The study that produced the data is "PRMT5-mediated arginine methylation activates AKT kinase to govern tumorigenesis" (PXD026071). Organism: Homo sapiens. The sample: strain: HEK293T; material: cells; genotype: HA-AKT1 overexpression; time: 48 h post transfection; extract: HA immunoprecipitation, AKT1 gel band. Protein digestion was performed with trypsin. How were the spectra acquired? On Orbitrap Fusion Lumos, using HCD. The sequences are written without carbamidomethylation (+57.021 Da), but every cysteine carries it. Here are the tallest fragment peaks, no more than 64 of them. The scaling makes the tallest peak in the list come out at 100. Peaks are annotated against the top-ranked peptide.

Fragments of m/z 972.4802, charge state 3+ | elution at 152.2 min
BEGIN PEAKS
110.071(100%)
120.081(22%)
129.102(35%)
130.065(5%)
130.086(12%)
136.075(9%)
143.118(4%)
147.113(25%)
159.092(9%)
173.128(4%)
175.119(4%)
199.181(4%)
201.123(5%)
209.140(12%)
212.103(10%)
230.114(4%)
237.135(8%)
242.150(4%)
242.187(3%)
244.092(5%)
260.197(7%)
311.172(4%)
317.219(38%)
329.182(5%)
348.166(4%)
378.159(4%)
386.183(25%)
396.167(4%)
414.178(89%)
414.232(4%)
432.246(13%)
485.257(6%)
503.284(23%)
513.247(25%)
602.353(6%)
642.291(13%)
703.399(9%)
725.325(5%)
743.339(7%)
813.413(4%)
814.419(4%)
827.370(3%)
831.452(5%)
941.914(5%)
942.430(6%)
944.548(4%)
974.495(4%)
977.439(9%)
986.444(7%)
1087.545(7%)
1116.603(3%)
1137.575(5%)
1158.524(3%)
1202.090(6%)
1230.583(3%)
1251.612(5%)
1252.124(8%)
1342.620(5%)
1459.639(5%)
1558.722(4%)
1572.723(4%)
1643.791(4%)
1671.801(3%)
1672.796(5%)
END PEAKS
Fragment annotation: 147.113 y1 +K | 260.197 y2 +L | 317.219 y3 +G | 432.246 y4 +D | 503.284 y5 +A | 602.353 y6 +V | 703.399 y7 +T | 831.452 y8 +Q | 944.548 y9 +I | 1137.575 y20^2 | 1202.090 y21^2 +E | 414.178 b3 +(fo)-TFH | 513.247 b4 +V | 642.291 b5 +E | 743.339 b6 +T | 986.444 b16^2 | 129.102 y1-H2O | 130.086 y1-NH3 | 242.187 y2-H2O | 414.232 y4-H2O | 396.167 b3-H2O | 725.325 b6-H2O | 941.914 b15-H2O^2 | 977.439 b16-H2O^2 | 386.183 a3 | 173.128 int. TV-CO | 201.123 int. TV | 209.140 int. HV-CO | 212.103 int. QT-H2O | 230.114 int. QT | 237.135 int. HV | 242.150 int. IQ | 244.092 int. ADG | 311.172 int. QTV-H2O | 329.182 int. QTV | 110.071 immonium H | 120.081 immonium F | 159.092 immonium W
Peptide call: (fo)-TFHVETPEEREEWTTAIQTVADGLK
Assignment confidence: medium
Competing matches: T(fo)FHVETPEEREEWTTAIQTVADGLK, very low
Localization is not certain.
Source protein: RAC-alpha serine/threonine-protein kinase (AKT1, P31749); Location: 87-111; Organism: Homo sapiens; Precursor neutral mass: 2914.419 Da